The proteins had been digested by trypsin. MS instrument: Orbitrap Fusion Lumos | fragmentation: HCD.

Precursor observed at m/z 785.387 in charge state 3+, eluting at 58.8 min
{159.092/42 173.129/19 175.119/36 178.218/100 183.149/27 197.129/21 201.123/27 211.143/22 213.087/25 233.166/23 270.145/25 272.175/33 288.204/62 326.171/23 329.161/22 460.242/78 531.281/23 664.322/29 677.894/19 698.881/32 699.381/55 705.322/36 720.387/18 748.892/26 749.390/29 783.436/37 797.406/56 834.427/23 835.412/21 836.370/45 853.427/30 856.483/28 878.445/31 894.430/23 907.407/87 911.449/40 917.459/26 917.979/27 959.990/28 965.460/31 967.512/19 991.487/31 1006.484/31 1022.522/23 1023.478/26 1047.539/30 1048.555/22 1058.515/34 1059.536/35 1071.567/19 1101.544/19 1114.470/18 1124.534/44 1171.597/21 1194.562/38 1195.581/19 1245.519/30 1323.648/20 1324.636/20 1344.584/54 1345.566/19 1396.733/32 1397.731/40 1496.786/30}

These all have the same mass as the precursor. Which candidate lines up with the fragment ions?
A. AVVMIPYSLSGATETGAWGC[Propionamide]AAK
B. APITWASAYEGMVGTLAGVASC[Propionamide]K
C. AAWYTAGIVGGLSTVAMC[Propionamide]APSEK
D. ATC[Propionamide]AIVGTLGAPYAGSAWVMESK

Best fit: C
Tally of matched b and y ions: 0 for A, 0 for B, 11 for C and 0 for D.

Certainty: probable, 90%
Annotated peaks:
460.242	y4
531.281	y5
705.322	y6
836.370	y7
907.407	y8
1006.484	y9
1194.562	y11
329.161	b3
664.322	b6
834.427	b8
1047.539	b11
159.092	W immonium